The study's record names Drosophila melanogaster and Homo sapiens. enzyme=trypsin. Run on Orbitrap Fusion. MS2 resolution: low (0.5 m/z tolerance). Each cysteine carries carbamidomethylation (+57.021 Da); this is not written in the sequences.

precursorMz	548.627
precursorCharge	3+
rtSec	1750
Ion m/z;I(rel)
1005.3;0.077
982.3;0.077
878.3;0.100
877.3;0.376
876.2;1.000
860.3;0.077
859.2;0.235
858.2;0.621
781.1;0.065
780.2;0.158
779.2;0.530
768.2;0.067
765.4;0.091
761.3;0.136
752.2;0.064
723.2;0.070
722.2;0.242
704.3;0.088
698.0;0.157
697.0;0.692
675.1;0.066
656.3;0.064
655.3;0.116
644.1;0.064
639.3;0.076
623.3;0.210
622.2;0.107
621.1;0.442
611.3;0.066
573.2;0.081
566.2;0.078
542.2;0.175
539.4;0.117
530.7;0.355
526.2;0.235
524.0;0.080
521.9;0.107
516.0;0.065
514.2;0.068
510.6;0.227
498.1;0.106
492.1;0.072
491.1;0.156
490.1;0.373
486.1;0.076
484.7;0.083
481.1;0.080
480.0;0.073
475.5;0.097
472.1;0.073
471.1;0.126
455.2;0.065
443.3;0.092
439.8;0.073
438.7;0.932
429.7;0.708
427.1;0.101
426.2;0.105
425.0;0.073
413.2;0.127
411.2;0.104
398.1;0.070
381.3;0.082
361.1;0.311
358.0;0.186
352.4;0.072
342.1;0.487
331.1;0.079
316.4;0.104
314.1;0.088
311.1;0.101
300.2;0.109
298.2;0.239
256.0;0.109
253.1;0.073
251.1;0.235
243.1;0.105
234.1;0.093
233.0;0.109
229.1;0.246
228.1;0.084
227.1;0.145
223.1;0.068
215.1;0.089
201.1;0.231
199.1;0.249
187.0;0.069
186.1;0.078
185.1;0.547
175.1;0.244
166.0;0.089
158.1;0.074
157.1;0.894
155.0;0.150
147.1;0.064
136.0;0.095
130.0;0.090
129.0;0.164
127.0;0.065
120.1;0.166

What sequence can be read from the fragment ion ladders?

The precursor sits at m/z 548.627 with charge 3+, so the neutral mass is 1642.859 Da.

The y-ion series, read from the C-terminus, with a start of 19.018 (water plus a proton):
y1 175.1: +156.1 = R
y? 361.1: +186.0 = possibly W, or A + D, or E + G, or S + V
y? 490.1: +129.0 = E
y? 621.1: +131.0 = M
y? 722.2: +101.1 = T
y? 779.2: +57.0 = G
y? 876.2: +97.0 = P
y? 1005.3: +129.1 = E
How far from the last y ion to MH+? 638.6 = a gap, left open

Stepping through the b ions from the N-terminus, beginning from a proton (1.007):
b2 185.1: +184.1 = possibly A + L/I, or P + S
b3 298.2: +113.1 = L/I
b4 411.2: +113.0 = L/I
b5 526.2: +115.0 = D
b6 639.3: +113.1 = L/I
b7 768.2: +128.9 = E

Putting the steps together: [184.1]LLDLEPGTME[186.0]R. This is not a full sequence. I and L are not distinguished.

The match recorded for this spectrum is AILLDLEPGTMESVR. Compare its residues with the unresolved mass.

184.1 Da is AI, whose residues add up to 184.121.
186.0 Da is SV, whose residues add up to 186.100.
Peptide mass: 1642.860 Da (calculated).

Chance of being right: 99%
Identified fragments: y8 876.2 | y8^2 438.7 | a2 157.1 | b2 185.1 | y7 779.2 | y5 621.1 | y8 isotope 877.3 | y4 490.1 | y3 361.1 | y1 175.1 | y6 722.2 | b3 298.2 | b5 526.2 | y7 isotope 780.2 | y4 isotope 491.1 | y2-H2O 256.0 | y5 isotope 622.2 | b4 411.2 | y6-H2O 704.3 | y9 1005.3 | b6 639.3 | y6 isotope 723.2 | b7 768.2 | a6 611.3